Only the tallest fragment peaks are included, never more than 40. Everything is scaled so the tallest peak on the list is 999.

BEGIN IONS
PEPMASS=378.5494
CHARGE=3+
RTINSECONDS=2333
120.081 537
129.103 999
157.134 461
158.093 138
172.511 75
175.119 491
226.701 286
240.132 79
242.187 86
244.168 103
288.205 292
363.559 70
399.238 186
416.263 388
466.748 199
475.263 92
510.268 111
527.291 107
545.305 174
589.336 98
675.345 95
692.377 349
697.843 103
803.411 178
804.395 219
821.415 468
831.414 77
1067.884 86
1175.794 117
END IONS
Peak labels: [(120.081, "immonium F"), (175.119, "y1"), (821.415, "y6"), (157.134, "a2"), (416.263, "y3"), (692.377, "y5"), (288.205, "y2"), (804.395, "y6-NH3"), (466.748, "y7-NH3++"), (399.238, "y3-NH3"), (803.411, "y6-H2O"), (545.305, "y4"), (158.093, "y1-NH3"), (527.291, "y4-H2O"), (589.336, "b5"), (675.345, "y5-NH3"), (475.263, "y7++"), (242.187, "int. LK")]
Putative peptide: ALKEFEQLR
Certainty: very high
Close rivals: -
Modified residues: none; Molecular formula: C51H84N14O15; Mass error: +2.0 ppm; Bonds covered: 7 of 8; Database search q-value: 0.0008; Source protein: U3 small nucleolar RNA-associated protein 14 homolog A (UTP14A, Q9BVJ6); Species: Homo sapiens; Order not fixed by the main ion series: A1-L2

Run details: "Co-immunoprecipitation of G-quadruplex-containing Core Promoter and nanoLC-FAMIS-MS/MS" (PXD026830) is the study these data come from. The biological material was derived from Homo sapiens. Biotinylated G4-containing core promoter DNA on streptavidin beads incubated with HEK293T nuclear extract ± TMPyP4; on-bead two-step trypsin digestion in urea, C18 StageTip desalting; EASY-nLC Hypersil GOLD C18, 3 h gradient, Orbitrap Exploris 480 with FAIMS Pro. Conditions of this sample: strain: HEK293T; material: nuclear extract; extract: pull-down with biotinylated G4-containing core promoter DNA; treatment: vehicle (DMSO). Peptides were produced with trypsin as the protease. Spectra were recorded on Orbitrap Exploris 480 using HCD fragmentation.